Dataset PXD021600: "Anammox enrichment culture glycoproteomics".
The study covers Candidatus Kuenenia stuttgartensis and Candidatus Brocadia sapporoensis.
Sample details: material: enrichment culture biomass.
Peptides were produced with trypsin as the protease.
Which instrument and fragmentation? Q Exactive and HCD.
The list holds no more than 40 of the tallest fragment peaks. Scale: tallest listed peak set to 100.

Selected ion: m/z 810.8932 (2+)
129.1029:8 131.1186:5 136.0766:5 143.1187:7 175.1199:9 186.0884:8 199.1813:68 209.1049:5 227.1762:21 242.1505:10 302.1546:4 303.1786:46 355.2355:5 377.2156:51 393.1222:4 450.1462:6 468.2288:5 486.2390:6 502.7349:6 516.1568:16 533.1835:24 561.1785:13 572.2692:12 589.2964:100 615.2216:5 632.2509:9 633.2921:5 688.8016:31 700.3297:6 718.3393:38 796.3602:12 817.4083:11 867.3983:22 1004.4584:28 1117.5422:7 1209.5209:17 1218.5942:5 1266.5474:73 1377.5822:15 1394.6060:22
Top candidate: GLMTTIHAYTNDQR (prob. 90%)
Precursor mass error: -0.5 ppm
Matched intensity: 22%
Residues the ladder does not order: G1-M3, T10-D12
Marked peaks: 175.12 = y1, 303.18 = y2, 633.29 = y5, 796.36 = y6, 867.40 = y7, 1004.46 = y8, 502.73 = y8++, 1117.54 = y9, 1218.59 = y10, 302.15 = b3, 486.24 = b5-H2O, 143.12 = a2, 136.08 = immonium Y